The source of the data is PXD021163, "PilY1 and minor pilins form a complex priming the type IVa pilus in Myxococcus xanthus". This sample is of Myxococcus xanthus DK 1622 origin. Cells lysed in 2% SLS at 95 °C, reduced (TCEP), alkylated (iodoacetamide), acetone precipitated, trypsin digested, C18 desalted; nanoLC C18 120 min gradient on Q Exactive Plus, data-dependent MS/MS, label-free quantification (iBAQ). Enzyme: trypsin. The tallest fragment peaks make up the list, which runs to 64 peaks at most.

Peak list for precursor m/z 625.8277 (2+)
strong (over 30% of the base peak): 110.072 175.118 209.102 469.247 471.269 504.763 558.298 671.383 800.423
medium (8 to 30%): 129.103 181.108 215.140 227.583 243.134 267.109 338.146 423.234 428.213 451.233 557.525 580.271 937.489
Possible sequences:
#1 LEAHELSPAQR - 0.99
Modifications: none | Formula: C53H87N17O18 | Taxon: Myxococcus xanthus | Neutral mass: 1249.641 Da
Marked peaks: y1 = 175.118, y4 = 471.269, y5 = 558.298, y6 = 671.383, y7 = 800.423, y8 = 937.489, y8^2 = 469.247, y9^2 = 504.763, b2 = 243.134, b4 = 451.233, b5 = 580.271, a2 = 215.140, a4 = 423.234, internal AH-CO = 181.108, internal AH = 209.102, internal HE = 267.109, internal EAH = 338.146, imm(H) = 110.072